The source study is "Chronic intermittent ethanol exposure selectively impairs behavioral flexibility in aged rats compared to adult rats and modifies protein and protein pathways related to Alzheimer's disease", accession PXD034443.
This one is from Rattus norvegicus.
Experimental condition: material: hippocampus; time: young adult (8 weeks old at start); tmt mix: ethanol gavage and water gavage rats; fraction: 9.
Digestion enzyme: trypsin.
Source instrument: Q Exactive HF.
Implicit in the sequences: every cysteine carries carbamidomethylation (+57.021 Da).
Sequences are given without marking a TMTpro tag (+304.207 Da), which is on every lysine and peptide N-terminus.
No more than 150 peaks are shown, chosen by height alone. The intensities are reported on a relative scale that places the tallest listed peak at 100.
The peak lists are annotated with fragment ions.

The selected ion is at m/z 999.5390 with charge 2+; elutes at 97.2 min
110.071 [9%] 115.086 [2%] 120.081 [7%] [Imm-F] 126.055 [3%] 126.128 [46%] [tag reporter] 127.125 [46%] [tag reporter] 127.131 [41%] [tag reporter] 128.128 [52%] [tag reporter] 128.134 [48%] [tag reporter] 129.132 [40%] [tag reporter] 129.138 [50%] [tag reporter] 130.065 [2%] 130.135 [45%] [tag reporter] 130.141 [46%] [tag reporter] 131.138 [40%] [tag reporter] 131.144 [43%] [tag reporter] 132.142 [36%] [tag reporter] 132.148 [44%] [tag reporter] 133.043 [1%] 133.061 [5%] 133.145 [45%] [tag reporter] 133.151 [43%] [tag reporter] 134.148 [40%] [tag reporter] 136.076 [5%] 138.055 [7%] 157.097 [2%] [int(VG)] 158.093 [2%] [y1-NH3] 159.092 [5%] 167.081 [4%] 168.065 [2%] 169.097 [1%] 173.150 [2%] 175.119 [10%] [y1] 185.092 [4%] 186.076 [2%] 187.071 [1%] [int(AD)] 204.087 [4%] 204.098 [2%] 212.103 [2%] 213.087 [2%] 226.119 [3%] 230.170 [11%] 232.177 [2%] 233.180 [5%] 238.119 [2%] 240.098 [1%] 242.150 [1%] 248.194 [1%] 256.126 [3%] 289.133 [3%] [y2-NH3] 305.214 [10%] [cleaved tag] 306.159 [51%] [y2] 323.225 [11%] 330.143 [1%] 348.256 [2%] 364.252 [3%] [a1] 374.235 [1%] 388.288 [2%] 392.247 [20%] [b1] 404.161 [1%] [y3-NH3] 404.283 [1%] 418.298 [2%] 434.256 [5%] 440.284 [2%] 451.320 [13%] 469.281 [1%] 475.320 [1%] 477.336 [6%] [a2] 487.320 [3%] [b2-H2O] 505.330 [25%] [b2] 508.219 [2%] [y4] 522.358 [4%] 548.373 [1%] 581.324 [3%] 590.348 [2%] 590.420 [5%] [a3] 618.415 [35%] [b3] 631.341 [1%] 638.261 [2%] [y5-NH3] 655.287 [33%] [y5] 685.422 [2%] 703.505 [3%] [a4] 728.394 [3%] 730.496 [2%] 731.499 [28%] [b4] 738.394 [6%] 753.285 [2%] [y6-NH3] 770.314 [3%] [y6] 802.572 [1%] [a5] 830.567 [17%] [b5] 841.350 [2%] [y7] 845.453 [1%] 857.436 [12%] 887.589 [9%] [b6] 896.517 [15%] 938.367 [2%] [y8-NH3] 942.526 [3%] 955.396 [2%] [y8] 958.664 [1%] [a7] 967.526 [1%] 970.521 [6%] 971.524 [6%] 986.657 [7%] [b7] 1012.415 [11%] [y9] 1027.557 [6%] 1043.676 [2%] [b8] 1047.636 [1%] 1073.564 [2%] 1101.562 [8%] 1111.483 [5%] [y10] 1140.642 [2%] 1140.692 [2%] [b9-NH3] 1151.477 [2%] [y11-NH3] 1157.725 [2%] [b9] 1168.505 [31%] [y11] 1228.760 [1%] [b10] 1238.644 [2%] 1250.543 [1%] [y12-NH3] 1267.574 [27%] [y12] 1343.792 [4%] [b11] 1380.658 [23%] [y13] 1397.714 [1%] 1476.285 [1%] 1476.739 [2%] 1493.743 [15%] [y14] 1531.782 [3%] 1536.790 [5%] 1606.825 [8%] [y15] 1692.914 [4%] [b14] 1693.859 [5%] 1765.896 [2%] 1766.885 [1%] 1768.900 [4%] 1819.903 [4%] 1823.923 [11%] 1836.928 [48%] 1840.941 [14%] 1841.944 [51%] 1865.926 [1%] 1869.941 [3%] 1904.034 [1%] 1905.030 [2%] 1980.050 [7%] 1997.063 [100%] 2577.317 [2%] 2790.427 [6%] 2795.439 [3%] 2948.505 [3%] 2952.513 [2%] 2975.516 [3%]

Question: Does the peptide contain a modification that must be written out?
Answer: The answer is no.

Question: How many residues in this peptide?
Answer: Peptide length = 16 residues.

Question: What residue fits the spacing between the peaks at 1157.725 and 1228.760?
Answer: The observed gap, 71.035, agrees with the residue mass of alanine (A), 71.037.

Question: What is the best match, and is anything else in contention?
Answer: SIIIVGVGNADFSDMR
Confidence: 99%